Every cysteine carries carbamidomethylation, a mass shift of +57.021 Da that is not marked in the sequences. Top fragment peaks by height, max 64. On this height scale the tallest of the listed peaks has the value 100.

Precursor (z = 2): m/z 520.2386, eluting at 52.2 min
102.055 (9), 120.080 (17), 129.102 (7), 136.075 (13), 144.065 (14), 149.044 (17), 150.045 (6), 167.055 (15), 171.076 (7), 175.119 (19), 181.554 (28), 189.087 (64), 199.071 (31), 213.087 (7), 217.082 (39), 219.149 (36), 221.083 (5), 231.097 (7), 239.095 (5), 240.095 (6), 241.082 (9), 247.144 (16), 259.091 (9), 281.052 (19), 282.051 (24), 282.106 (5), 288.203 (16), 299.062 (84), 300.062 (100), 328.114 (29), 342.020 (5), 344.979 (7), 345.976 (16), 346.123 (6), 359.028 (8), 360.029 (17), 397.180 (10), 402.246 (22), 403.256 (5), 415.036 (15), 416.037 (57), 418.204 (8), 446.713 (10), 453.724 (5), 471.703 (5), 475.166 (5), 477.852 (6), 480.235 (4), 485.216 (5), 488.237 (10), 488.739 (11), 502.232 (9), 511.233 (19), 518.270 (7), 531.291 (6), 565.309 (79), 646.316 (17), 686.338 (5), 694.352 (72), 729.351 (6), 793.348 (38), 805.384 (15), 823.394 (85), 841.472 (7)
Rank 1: DTEEYNLR
Estimated probability: 99%
Alternatives: none found
Modified residues: none | Chemical formula: C43H66N12O18 | Calculated mass: 1038.4618 Da | Cleavages seen: 6 of 7 | Specificity: one end was not made by the enzyme | Residues the ladder does not order: D1-T2
Peak labels:
  102.055 immonium E
  136.075 immonium Y
  175.119 y1
  189.087 a2
  199.071 b2-18
  213.087 internal-TE-18
  217.082 b2
  231.097 internal-TE
  241.082 internal-EE-18
  259.091 internal-EE
  288.203 y2
  328.114 b3-18
  346.123 b3
  402.246 y3
  453.724 y7-18^2
  475.166 b4
  511.233 prec-18^2
  565.309 y4
  694.352 y5
  805.384 y6-18
  823.394 y6

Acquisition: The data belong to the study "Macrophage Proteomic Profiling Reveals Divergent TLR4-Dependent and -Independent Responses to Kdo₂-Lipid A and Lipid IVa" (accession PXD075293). The sample under study is from Mus musculus. Conditions of this sample: strain: immortalized bone-marrow-derived macrophages (iBMDM); material: cells; genotype: AOAH knockout; treatment: Pam3CSK4 priming then transfected Kdo2-lipid A (double stimulation); time: 6 h priming then 24 h transfection. Digestion enzyme: trypsin. Acquisition: HCD on LTQ Orbitrap Elite.